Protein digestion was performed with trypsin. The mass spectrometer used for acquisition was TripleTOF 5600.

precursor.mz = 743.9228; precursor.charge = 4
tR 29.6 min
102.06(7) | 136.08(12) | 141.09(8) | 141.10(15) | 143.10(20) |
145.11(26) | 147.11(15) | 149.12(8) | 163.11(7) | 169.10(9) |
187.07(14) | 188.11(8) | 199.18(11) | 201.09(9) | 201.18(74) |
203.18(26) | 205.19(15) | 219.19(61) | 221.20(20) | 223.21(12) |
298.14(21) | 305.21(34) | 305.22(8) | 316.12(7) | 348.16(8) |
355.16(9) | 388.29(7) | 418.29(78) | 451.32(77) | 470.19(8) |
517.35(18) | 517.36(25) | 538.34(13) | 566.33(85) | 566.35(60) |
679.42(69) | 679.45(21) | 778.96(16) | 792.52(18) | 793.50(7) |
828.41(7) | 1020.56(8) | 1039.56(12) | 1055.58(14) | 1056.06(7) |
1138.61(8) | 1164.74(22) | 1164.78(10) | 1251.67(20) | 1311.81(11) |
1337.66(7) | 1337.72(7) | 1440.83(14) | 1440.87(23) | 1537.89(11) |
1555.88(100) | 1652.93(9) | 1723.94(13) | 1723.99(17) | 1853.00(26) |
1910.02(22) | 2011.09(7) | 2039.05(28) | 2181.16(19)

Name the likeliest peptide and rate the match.
(+304.21)-LVSQK(+304.21)FEDPAEGEAALIDK(+304.21)
Chance of being right: 99%
Other candidates: none

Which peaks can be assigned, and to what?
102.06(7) n/a | 136.08(12) n/a | 141.09(8) n/a | 141.10(15) n/a | 143.10(20) n/a |
145.11(26) n/a | 147.11(15) n/a | 149.12(8) n/a | 163.11(7) n/a | 169.10(9) int(PA) |
187.07(14) int(EG) | 188.11(8) n/a | 199.18(11) n/a | 201.09(9) n/a | 201.18(74) n/a |
203.18(26) n/a | 205.19(15) n/a | 219.19(61) n/a | 221.20(20) n/a | 223.21(12) n/a |
298.14(21) n/a | 305.21(34) intact tag | 305.22(8) n/a | 316.12(7) n/a | 348.16(8) n/a |
355.16(9) int(PAEG) | 388.29(7) n/a | 418.29(78) b1 | 451.32(77) y1 | 470.19(8) n/a |
517.35(18) n/a | 517.36(25) b2 | 538.34(13) n/a | 566.33(85) n/a | 566.35(60) y2 |
679.42(69) y3 | 679.45(21) n/a | 778.96(16) n/a | 792.52(18) y4 | 793.50(7) n/a |
828.41(7) n/a | 1020.56(8) n/a | 1039.56(12) n/a | 1055.58(14) b14++ | 1056.06(7) n/a |
1138.61(8) b16-H2O++ | 1164.74(22) b5 | 1164.78(10) n/a | 1251.67(20) n/a | 1311.81(11) b6 |
1337.66(7) n/a | 1337.72(7) n/a | 1440.83(14) n/a | 1440.87(23) b7 | 1537.89(11) b8-H2O |
1555.88(100) b8 | 1652.93(9) b9 | 1723.94(13) n/a | 1723.99(17) b10 | 1853.00(26) b11 |
1910.02(22) b12 | 2011.09(7) a13 | 2039.05(28) b13 | 2181.16(19) b15

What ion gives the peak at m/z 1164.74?
m/z 1164.74 is b5: the first 5 residues (LVSQK), charge 1+.

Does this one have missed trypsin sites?
Yes: after K5 (1 in all).